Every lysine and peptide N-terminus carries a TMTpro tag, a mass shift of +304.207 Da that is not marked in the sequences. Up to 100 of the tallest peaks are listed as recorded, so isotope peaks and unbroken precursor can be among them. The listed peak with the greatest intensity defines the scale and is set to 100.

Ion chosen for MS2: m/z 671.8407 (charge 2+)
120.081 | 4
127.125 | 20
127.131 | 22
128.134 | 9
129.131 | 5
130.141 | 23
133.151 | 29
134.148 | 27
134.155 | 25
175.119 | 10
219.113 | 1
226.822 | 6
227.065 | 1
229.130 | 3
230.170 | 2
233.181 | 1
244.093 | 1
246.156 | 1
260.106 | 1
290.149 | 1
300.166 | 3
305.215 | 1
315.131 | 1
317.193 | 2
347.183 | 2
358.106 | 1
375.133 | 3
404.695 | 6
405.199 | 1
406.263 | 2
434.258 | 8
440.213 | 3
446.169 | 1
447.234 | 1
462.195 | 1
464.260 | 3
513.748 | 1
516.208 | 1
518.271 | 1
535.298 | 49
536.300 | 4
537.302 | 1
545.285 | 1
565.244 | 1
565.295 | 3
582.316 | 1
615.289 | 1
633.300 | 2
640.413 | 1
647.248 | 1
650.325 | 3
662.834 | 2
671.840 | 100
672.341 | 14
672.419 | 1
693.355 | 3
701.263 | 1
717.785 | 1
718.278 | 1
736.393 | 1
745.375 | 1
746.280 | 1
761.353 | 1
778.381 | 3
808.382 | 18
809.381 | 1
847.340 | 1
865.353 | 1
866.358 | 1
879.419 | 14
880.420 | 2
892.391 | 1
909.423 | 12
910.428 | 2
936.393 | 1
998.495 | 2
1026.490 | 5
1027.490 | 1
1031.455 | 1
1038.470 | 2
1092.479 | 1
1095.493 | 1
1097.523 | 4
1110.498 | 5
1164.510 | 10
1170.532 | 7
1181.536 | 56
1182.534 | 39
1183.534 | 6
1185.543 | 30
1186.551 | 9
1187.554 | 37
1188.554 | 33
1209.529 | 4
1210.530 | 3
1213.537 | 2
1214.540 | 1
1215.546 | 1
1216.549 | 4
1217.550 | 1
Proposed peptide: EMQDAFAAR (confident)
Formula: C51[13C]7H92N14[15N]2O18S
Calculated monoisotopic mass: 1341.6672 Da
Error: -0.2 ppm
Explained intensity: 61%
Backbone bonds with an ion: 8 of 8
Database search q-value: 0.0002
Measured neutral mass: 1341.667 Da
Residues whose order the peaks leave open: none
Peak annotations: 671.84 = p(2+), 535.30 = y5, 133.15 = reporter, 134.15 = reporter, 134.16 = reporter, 130.14 = reporter, 127.13 = reporter, 127.13 = reporter, 808.38 = b4, 672.34 = p(2+) M+1, 879.42 = b5, 909.42 = y8, 175.12 = y1, 128.13 = reporter, 434.26 = b1, 1026.49 = b6, 129.13 = reporter, 120.08 = imm. F, 536.30 = y5 M+1, 1097.52 = b7, 565.30 = b2, 300.17 = y3-NH3, 650.33 = y6, 693.36 = b3, 229.13 = y2-NH3, 375.13 = MQD internal, 778.38 = y7, 464.26 = y4, 317.19 = y3, 406.26 = a1, 662.83 = p-H2O(2+), 633.30 = y6-NH3, 910.43 = y8 M+1, 880.42 = b5 M+1, 998.50 = a6, 290.15 = AFA internal, 246.16 = y2, 219.11 = AF internal, 809.38 = b4 M+1, 446.17 = MQDA internal, 305.22 = tag ion, 244.09 = QD internal, 447.23 = y4-NH3, 761.35 = y7-NH3, 315.13 = QDA internal, 518.27 = y5-NH3, 1027.49 = b6 M+1, 537.30 = y5 M+2, 462.20 = QDAF internal, 892.39 = y8-NH3, 260.11 = MQ internal

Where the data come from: Enzyme used for proteolysis: trypsin. Which instrument? Orbitrap Fusion Lumos.